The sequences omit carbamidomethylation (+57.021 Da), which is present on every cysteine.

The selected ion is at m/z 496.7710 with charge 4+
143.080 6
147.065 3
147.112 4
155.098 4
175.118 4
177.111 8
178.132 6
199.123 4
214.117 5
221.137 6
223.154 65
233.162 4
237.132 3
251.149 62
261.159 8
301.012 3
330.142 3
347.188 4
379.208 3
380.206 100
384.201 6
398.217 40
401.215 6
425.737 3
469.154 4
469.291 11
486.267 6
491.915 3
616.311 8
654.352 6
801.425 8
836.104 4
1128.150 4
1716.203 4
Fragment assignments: y1 (147.112); y3 (347.188); y6 (654.352); y7 (801.425); y7²⁺ (401.215); y9²⁺ (486.267); b5 (616.311)
Match: KVEQMLAAAAGLFGHLAEK [90%]
PTMs: none
Calculated monoisotopic mass: 1983.0612 Da
Bonds covered: 6 of 18
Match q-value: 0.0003
Protein match: DNA 3'-5' helicase (NITMOv2_2264, A0A0K2GCJ6)
Neutral mass: 1983.055 Da

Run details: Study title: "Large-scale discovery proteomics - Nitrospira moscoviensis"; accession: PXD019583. Species: Nitrospira moscoviensis. Sample details: run type: fraction series; strain: M-1; genome: NZ_CP011801.1; material: cells; medium: NOB mineral salts medium with nitrite; setting: membrane bioreactor, steady state; extract: soluble protein fraction, high pH reversed-phase fractionated; fraction: high pH fraction 8. The peptides come from proteins digested with trypsin. Measurements were performed with Q Exactive as the instrument.